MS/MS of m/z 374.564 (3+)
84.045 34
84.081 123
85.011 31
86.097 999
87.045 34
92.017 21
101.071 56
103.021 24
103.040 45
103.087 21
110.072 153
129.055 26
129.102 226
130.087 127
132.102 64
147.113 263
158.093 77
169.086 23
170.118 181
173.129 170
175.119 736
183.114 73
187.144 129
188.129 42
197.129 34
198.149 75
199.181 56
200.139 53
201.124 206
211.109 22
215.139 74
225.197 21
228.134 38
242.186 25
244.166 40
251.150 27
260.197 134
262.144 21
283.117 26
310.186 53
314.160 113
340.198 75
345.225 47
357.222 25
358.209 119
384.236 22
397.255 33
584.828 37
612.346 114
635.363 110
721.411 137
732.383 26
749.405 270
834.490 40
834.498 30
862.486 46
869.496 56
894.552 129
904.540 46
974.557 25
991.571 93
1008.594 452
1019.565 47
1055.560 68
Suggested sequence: LNLRVEHIK (confidence 99%)
Modified residues: none
Monoisotopic mass: 1120.6717 Da
Explained intensity: 45%
Bond coverage: 5 of 8
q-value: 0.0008
Measured neutral mass: 1120.670 Da
Interpreted peaks:
84.045 34 E-H2O immonium
84.081 123 K-NH3 immonium
85.011 31 ?
86.097 999 L/I immonium
87.045 34 ?
92.017 21 ?
101.071 56 ?
103.021 24 ?
103.040 45 ?
103.087 21 ?
110.072 153 H immonium
129.055 26 ?
129.102 226 y1-H2O
130.087 127 y1-NH3
132.102 64 ?
147.113 263 y1
158.093 77 ?
169.086 23 ?
170.118 181 ?
173.129 170 ?
175.119 736 ?
183.114 73 ?
187.144 129 ?
188.129 42 ?
197.129 34 ?
198.149 75 ?
199.181 56 ?
200.139 53 a2
201.124 206 ?
211.109 22 b2-NH3
215.139 74 ?
225.197 21 ?
228.134 38 b2
242.186 25 y2-H2O
244.166 40 ?
251.150 27 ?
260.197 134 y2
262.144 21 ?
283.117 26 ?
310.186 53 ?
314.160 113 ?
340.198 75 ?
345.225 47 ?
357.222 25 ?
358.209 119 ?
384.236 22 internal-NLR
397.255 33 y3
584.828 37 ?
612.346 114 ?
635.363 110 ?
721.411 137 ?
732.383 26 ?
749.405 270 ?
834.490 40 ?
834.498 30 a7
862.486 46 b7
869.496 56 ?
894.552 129 y7
904.540 46 ?
974.557 25 ?
991.571 93 y8-NH3
1008.594 452 y8
1019.565 47 ?
1055.560 68 ?

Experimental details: The study covers Chlamydomonas reinhardtii and Saccharomyces cerevisiae. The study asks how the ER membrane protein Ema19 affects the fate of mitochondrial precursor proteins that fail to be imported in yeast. Experimental condition: material: cell lysate; medium: full medium with 2% glucose; extract: GFP-Trap co-immunoprecipitation, on-bead tryptic digest. Enzyme used for proteolysis: trypsin. Instrument used: Q Exactive HF. Fragment peaks have been charge-reduced to 1+ wherever their charge could be determined.